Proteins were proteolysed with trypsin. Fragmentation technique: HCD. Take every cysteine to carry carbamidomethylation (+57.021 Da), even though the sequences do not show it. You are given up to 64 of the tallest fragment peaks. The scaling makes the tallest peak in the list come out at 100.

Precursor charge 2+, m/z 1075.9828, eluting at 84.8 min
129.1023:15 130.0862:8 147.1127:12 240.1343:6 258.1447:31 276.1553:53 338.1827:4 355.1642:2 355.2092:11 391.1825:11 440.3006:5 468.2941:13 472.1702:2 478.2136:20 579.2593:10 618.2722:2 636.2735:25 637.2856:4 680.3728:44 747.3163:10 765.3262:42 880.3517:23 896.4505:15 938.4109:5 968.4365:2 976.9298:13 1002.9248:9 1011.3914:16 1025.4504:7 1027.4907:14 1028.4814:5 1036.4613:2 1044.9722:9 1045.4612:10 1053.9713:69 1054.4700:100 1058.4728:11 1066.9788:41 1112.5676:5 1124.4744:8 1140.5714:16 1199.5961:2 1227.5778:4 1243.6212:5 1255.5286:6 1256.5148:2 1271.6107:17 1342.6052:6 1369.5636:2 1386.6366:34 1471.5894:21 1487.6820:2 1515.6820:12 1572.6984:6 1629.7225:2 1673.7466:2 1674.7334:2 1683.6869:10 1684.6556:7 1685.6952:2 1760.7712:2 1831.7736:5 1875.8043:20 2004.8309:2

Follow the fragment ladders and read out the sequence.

At charge 2+, a precursor m/z of 1075.9828 gives a neutral mass of 2149.951 Da.

y ladder, starting at 19.018 for water plus a proton, read from the C-terminus:
y1 147.1127: +128.0949 = K
y2 276.1553: +129.0426 = E
y3 391.1825: +115.0272 = D
y4 478.2136: +87.0311 = S
y5 579.2593: +101.0457 = T
y(n) 765.3262: +186.0669 = perhaps W, or A + D, or E + G (order unknown)
y(n) 880.3517: +115.0255 = D
y(n) 1011.3914: +131.0397 = M
y(n) 1124.4744: +113.0830 = L/I
y(n) 1255.5286: +131.0542 = M
y(n) 1471.5894: +216.0608 = perhaps D + T, or E + S (order unknown)
y(n) 1683.6869: +212.0975 = perhaps D + P (order unknown)
From the last y ion to the whole peptide (MH+): 467.27 = residues left unassigned

b series, read from the N-terminus, beginning at a proton (1.007):
b(n) 355.2092: +354.2019 = residues left unassigned
b(n) 468.2941: +113.0849 = L/I
b(n) 680.3728: +212.0787 = perhaps D + P (order unknown)
b(n) 896.4505: +216.0777 = perhaps D + T, or E + S (order unknown)
b(n) 1027.4907: +131.0402 = M
b(n) 1140.5714: +113.0807 = L/I
b(n) 1271.6107: +131.0393 = M
b(n) 1386.6366: +115.0259 = D
b(n) 1515.6820: +129.0454 = E
b(n) 1572.6984: +57.0164 = G
b(n) 1673.7466: +101.0482 = T
b(n) 1760.7712: +87.0246 = S
b(n) 1875.8043: +115.0331 = D
b(n) 2004.8309: +129.0266 = E
Step from the last b ion to MH+ less water: 128.12 = K

From these steps alone: <gap 354.2019>L<gap 212.0787><gap 216.0777>MLMDEGTSDEK. L is written for L/I.

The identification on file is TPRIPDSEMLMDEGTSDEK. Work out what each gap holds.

Gap 354.2019 -> TPR (354.202)
Gap 212.0787 -> PD (212.080)
Gap 216.0777 -> SE (216.075)
Total: 2149.951 Da calculated, 2149.951 Da from the precursor.

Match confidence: very high, 99%
Annotation:
147.1127 → y1
276.1553 → y2
391.1825 → y3
478.2136 → y4
579.2593 → y5
765.3262 → y7
880.3517 → y8
1011.3914 → y9
1124.4744 → y10
1255.5286 → y11
1471.5894 → y13
1683.6869 → y15
976.9298 → y17++
1025.4504 → y18++
355.2092 → b3
468.2941 → b4
680.3728 → b6
896.4505 → b8
1027.4907 → b9
1140.5714 → b10
1271.6107 → b11
1386.6366 → b12
1515.6820 → b13
1572.6984 → b14
1673.7466 → b15
1760.7712 → b16
1875.8043 → b17
938.4109 → b17++
2004.8309 → b18
1002.9248 → b18++
129.1023 → y1-H2O
130.0862 → y1-NH3
258.1447 → y2-H2O
618.2722 → y6-H2O
747.3163 → y7-H2O
338.1827 → b3-NH3
440.3006 → a4
1112.5676 → a10
1243.6212 → a11
1487.6820 → a13
1066.9788 → prec-H2O++